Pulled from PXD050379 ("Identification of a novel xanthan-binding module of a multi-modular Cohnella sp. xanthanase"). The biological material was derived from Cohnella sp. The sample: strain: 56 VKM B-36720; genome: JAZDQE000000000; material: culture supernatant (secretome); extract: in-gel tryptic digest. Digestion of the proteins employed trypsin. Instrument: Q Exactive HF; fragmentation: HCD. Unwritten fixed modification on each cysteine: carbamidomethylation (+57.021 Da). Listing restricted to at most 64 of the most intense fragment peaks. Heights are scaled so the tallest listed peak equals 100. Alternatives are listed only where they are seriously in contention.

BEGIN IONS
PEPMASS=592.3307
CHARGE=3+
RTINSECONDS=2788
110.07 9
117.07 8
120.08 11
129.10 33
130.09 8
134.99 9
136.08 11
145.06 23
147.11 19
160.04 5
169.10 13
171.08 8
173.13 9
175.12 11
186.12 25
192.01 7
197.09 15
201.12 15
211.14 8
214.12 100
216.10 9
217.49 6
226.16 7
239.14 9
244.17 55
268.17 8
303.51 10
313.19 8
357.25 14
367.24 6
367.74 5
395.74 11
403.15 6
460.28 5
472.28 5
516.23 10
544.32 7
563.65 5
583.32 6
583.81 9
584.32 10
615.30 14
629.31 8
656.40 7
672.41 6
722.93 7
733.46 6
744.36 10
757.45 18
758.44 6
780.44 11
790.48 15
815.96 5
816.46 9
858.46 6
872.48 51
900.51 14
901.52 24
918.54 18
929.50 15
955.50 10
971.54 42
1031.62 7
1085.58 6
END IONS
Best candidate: SGADADKVLGAGPFKLTK (0.90)
Molecular formula: C79H131N21O25 | Monoisotopic mass: 1773.9625 Da | Error: +4.4 ppm | Protein match: Peptide ABC transporter substrate-binding protein (KB449_21935, A0ABT6TL90) | Location: 227-244 | Measured neutral mass: 1773.970 Da | Residues the ladder does not order: S1-G2, A5-V8, G10-A11, P13-T17
Assignments: y1 (147.11), y6 (733.46), y6++ (367.24), y7 (790.48), y7++ (395.74), y9 (918.54), y10 (1031.62), y14++ (722.93), y15++ (780.44), y16++ (815.96), b2 (145.06), b3 (216.10), b8 (744.36), y1-H2O (129.10), y1-NH3 (130.09), y9-NH3 (901.52), a2 (117.07), imm(F) (120.08), y16++ M+1 (816.46)
Probably co-isolated: VNVDTDAIIPK, 2+, precursor 592.83. Ions: b2 (214.12), y2 (244.17), b3 (313.19), y3 (357.25), y6 (656.40), y7 (757.45), y8 (872.48), y9 (971.54), y10 (1085.58)